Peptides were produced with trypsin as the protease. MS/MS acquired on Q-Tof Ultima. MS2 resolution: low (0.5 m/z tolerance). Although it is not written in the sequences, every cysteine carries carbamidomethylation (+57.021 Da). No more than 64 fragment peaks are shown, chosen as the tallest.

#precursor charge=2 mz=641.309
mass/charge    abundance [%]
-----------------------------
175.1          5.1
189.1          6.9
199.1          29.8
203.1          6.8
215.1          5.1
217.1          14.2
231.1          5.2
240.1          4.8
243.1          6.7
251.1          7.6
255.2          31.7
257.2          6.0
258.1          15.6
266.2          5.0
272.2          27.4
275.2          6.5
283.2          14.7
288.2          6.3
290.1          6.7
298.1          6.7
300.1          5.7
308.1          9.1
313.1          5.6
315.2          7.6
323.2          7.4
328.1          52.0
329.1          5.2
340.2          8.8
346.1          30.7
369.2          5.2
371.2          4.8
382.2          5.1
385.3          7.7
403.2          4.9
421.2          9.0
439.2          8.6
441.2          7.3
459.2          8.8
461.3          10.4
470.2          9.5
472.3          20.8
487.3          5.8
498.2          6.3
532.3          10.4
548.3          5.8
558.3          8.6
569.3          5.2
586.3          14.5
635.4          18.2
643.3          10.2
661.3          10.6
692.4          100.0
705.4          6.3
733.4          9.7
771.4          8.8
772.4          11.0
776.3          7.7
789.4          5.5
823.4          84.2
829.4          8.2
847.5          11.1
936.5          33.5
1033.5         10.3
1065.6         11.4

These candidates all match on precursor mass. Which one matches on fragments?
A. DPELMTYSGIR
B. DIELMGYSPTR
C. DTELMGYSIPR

C, that is, DTELMGYSIPR. Matching b and y ions: 4 for A, 2 for B and 12 for C.

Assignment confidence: near certain
Ions assigned:
- 175.1: y1 +R
- 272.2: y2 +P
- 385.3: y3 +I
- 472.3: y4 +S
- 635.4: y5 +Y
- 692.4: y6 +G
- 823.4: y7 +M
- 936.5: y8 +L
- 1065.6: y9 +E
- 217.1: b2 +DT
- 346.1: b3 +E
- 459.2: b4 +L
- 255.2: y2-NH3
- 199.1: b2-H2O
- 328.1: b3-H2O
- 441.2: b4-H2O
- 189.1: a2